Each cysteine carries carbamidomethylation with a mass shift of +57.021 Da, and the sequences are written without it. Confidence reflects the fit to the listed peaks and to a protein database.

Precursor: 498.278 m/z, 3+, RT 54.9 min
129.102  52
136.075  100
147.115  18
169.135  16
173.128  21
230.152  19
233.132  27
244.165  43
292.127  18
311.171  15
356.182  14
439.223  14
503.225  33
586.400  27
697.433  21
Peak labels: 147.115 y(1) +K, 244.165 y(2) +P, 586.400 y(5) +LTK, 503.225 b(4), 129.102 y(1)-H2O, 697.433 y(6)-NH3, 311.171 b(3)-CH4SO, 233.132 a(2), 230.152 internal TK, 292.127 internal YQ, 136.075 imm. Y
Candidate sequences:
1) M[+15.9949]INQIYQLTKPK [90%]
Chemical formula: C67H113N17O19S; Theoretical neutral mass: 1491.8119 Da; Matched intensity: 85%; Bond coverage: 4 of 11; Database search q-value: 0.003; Source protein: Ribulose-5-phosphate reductase (tarJ, Q8DPI3); Position in protein: 7-18; Measured neutral mass: 1491.812 Da; Residues whose order the peaks leave open: M1-Q4, I5-Q7, L8-K10

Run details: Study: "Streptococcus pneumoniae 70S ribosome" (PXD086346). The sample analysed here came from Streptococcus pneumoniae TIGR4. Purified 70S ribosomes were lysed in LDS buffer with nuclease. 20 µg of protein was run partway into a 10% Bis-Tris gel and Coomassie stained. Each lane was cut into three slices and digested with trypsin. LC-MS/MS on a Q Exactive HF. Conditions of this sample: strain: TIGR4; material: purified 70S ribosome; extract: in-gel trypsin digest, three gel slices. Digestion enzyme: trypsin. Tandem mass spectra were obtained on Q Exactive HF.